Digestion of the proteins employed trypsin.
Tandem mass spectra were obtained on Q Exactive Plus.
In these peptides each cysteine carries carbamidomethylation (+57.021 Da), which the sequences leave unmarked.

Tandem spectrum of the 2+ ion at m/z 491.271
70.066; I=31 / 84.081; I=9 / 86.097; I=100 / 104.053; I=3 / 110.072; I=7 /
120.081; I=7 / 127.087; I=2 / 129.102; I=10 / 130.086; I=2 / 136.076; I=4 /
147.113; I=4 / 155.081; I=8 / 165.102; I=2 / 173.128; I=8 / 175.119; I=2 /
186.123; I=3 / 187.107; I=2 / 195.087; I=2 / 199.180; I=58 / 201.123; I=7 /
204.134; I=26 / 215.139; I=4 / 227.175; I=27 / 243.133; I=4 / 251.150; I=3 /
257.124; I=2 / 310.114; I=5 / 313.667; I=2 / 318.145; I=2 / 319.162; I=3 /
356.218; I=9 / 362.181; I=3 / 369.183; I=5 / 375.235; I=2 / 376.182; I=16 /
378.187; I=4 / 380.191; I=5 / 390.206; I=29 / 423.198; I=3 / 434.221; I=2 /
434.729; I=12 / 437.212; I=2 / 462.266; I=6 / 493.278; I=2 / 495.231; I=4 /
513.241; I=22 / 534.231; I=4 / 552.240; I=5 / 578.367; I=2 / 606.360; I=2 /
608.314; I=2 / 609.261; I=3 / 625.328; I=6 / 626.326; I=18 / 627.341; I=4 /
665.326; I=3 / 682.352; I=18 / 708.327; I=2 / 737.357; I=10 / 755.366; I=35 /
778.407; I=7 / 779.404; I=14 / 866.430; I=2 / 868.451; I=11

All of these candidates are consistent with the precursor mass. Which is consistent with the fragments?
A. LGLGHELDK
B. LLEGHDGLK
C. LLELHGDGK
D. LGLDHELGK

It's C: LLELHGDGK.

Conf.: 99%
Ions assigned:
| m/z | ion |
|---|---|
| 84.081 | imm. K-NH3 |
| 86.097 | imm. L/I |
| 110.072 | imm. H |
| 129.102 | y1-H2O |
| 130.086 | y1-NH3 |
| 147.113 | y1 |
| 186.123 | y2-H2O |
| 187.107 | y2-NH3 |
| 195.087 | HG internal |
| 199.180 | a2 |
| 204.134 | y2 |
| 215.139 | LE-CO internal |
| 227.175 | b2 |
| 243.133 | LE internal |
| 251.150 | LH internal |
| 257.124 | y5 2+ |
| 310.114 | HGD internal |
| 313.667 | y6 2+ |
| 319.162 | y3 |
| 356.218 | b3 |
| 362.181 | ELH-H2O internal |
| 369.183 | y7-H2O 2+ |
| 376.182 | y4 |
| 378.187 | y7 2+ |
| 380.191 | ELH internal |
| 423.198 | LHGD internal |
| 434.729 | y8 2+ |
| 437.212 | ELHG internal |
| 493.278 | LELH internal |
| 495.231 | y5-H2O |
| 513.241 | y5 |
| 578.367 | a5 |
| 606.360 | b5 |
| 608.314 | y6-H2O |
| 626.326 | y6 |
| 737.357 | y7-H2O |
| 755.366 | y7 |
| 778.407 | b7 |
| 868.451 | y8 |